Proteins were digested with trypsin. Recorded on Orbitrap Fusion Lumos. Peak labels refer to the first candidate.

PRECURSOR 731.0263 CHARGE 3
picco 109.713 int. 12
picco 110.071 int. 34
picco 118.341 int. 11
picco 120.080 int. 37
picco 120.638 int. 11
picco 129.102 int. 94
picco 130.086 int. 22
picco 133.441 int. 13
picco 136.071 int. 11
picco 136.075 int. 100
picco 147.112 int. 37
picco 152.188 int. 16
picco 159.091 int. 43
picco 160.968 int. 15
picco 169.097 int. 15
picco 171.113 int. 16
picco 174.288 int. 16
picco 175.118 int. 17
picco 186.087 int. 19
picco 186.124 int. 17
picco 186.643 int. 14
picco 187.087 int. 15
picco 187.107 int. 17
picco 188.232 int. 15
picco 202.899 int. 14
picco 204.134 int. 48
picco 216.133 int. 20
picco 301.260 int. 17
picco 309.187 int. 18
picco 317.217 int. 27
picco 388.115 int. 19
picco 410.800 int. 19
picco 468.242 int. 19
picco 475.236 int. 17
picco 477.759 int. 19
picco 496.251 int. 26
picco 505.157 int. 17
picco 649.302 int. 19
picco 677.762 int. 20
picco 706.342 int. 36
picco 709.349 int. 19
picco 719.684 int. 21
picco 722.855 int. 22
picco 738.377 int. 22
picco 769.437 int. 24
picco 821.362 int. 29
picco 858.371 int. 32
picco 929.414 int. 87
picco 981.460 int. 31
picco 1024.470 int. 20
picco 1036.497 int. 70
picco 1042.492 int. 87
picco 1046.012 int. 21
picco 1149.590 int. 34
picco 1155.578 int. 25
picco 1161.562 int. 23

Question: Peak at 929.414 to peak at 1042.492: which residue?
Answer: Between the peaks lies a gap of 113.078, matching leucine or isoleucine (L/I), for which the residue mass is 113.084.

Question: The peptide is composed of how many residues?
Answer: Residue count: 20.

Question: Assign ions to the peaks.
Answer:
| m/z | ion |
|---|---|
| 110.071 | imm. H |
| 129.102 | y1-H2O |
| 130.086 | y1-NH3 |
| 136.075 | imm. Y |
| 147.112 | y1 |
| 171.113 | internal IG |
| 186.124 | y2-H2O |
| 187.107 | y2-NH3 |
| 204.134 | y2 |
| 216.133 | internal SK |
| 317.217 | y3 |
| 475.236 | y8 2+ |
| 505.157 | internal DEME |
| 706.342 | y6 |
| 821.362 | y7 |
| 858.371 | b8 |
| 929.414 | b9 |
| 1036.497 | y9 |
| 1042.492 | b10 |
| 1149.590 | y10 |
| 1155.578 | b11 |

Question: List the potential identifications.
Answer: GNGTHYIDAILSKDEMEIGK, 0.99